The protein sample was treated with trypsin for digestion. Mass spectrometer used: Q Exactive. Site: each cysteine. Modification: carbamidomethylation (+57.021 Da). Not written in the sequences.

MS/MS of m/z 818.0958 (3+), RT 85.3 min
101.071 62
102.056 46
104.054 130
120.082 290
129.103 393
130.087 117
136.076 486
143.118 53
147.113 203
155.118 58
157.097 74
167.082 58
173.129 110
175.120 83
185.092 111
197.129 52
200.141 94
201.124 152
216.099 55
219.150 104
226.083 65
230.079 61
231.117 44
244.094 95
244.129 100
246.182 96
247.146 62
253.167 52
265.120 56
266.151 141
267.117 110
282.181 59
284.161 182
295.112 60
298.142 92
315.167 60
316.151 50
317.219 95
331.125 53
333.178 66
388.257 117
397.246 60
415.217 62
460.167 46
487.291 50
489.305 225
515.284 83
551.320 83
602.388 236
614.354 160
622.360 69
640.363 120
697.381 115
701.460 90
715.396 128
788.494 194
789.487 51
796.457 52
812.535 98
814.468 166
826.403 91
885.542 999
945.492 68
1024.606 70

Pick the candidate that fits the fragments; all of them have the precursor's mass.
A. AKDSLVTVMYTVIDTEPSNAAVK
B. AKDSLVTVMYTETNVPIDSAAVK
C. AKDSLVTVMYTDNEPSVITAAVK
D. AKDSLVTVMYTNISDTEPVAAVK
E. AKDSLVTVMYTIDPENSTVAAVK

C, AKDSLVTVMYTDNEPSVITAAVK. Matched b and y ion counts: 11 for A, 11 for B, 15 for C, 11 for D and 11 for E.

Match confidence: very strong, 99%
Ions assigned: 102.056 immonium E; 104.054 immonium M; 129.103 y1-H2O; 130.087 y1-NH3; 136.076 immonium Y; 147.113 y1; 157.097 PS-CO internal; 167.082 PS-H2O internal; 173.129 SL-CO internal; 185.092 PS internal; 200.141 b2; 201.124 SL internal; 216.099 NE-CO internal; 226.083 NE-H2O internal; 230.079 DN internal; 231.117 VM internal; 244.094 NE internal; 244.129 KD internal; 246.182 y2; 265.120 YT internal; 266.151 PSV-H2O internal; 267.117 MY-CO internal; 284.161 PSV internal; 295.112 MY internal; 298.142 b3-NH3; 315.167 b3; 316.151 DSL internal; 317.219 y3; 331.125 TDN internal; 388.257 y4; 397.246 PSVI internal; 415.217 DSLV internal; 460.167 TDNE internal; 487.291 a5; 489.305 y5; 515.284 b5; 602.388 y6; 614.354 b6; 701.460 y7; 715.396 b7; 788.494 y8; 796.457 b8-H2O; 814.468 b8; 885.542 y9